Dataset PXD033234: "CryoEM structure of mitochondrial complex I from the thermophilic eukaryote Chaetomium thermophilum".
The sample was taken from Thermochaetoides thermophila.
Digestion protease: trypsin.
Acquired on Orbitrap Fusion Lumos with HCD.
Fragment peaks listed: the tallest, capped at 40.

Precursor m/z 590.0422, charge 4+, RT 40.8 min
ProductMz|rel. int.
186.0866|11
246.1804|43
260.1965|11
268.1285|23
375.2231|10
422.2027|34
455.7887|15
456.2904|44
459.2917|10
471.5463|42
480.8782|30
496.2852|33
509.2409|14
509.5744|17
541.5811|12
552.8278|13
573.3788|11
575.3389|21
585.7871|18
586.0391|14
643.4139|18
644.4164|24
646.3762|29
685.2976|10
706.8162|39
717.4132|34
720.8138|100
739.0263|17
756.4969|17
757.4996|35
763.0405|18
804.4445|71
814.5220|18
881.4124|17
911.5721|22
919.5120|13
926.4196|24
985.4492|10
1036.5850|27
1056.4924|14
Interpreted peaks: 186.0866: int(AN); 246.1804: y2; 375.2231: y3; 480.8782: b12^3+; 585.7871: parent-NH3^4+; 586.0391: parent-NH3^4+ iso1; 646.3762: y6; 717.4132: y7; 720.8138: b12^2+; 739.0263: y19^3+; 804.4445: y8; 926.4196: b17-H2O^2+; 1036.5850: y10-H2O; 1056.4924: b19^2+
Leading candidate: AANDLLNKDFYHLSAGTIEVK, carrying a calcium ion in place of two protons (+37.947 Da) at an undetermined site 0.40
Neutral mass: 2356.140 Da